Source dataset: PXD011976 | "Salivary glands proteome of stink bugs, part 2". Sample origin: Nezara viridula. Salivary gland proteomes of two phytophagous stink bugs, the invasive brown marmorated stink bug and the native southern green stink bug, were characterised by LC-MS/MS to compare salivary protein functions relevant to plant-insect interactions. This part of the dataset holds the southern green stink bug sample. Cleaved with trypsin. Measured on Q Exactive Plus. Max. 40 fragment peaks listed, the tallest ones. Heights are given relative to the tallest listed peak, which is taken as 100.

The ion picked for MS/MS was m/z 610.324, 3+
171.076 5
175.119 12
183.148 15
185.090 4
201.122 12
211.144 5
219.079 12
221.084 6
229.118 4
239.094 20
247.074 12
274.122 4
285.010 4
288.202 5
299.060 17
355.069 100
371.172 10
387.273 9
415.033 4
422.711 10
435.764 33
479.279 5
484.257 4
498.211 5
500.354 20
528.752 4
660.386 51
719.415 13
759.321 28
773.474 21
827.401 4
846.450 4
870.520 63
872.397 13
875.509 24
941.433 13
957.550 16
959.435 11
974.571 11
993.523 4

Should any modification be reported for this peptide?
Yes. Modification(s): carbamidomethylation on C12.

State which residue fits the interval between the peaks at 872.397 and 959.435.
gap=87.038; residue=serine (S); residue mass=87.032

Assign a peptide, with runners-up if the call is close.
1) MTHQFGGISPLC(cam)LVLR: near certain, 99%

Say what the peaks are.
175.119	y1 +R
288.202	y2 +L
387.273	y3 +V
500.354	y4 +L
660.386	y5 +C(cam)
773.474	y6 +L
870.520	y7 +P
435.764	y7^2
957.550	y8 +S
479.279	y8^2
498.211	b4
759.321	b7 +FGG
872.397	b8 +I
959.435	b9 +S
528.752	b10^2 +P
941.433	b9-H2O
183.148	internal-PL-CO
185.090	internal-SP
201.122	internal-IS
211.144	internal-PL
274.122	internal-LC(cam)
371.172	internal-PLC(cam)
484.257	internal-PLC(cam)L

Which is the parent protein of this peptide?
60S ribosomal export protein NMD3 (NEZAVI_LOCUS14283, A0A9P0HRA0), residues 262 to 277.

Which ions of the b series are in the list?
b4, b7, b8, b9 and b10.

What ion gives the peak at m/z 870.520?
The ion y7 accounts for m/z 870.520: the last 7 residues (PLCLVLR), charge 1+.